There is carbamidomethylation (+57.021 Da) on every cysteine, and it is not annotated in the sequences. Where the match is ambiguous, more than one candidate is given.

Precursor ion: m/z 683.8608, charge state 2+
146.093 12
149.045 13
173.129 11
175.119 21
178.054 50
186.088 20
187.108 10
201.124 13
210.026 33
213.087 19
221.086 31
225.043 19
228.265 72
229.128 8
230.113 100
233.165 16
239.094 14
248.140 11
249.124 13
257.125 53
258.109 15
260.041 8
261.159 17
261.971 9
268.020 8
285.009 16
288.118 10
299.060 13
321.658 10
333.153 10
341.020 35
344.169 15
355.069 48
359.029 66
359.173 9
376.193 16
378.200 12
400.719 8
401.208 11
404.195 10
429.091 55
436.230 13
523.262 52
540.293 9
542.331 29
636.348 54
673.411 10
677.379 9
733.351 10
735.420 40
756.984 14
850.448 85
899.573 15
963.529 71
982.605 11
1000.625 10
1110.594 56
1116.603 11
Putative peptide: AGQFLDVISFNR - confident, 99%
Calculated mass: 1365.7041 Da
Intensity explained: 32%
Backbone bonds with an ion: 8 of 11
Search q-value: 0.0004
Order not fixed by the main ion series: A1-Q3, F10-N11
Annotation: y1 175.119; y3 436.230; y4 523.262; y5 636.348; y6 735.420; y7 850.448; y8 963.529; y9 1110.594; b3 257.125; b4 404.195; a3 229.128

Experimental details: The biological material was derived from Temnothorax nylanderi. Digest: trypsin. MS instrument: Q Exactive HF | fragmentation: HCD.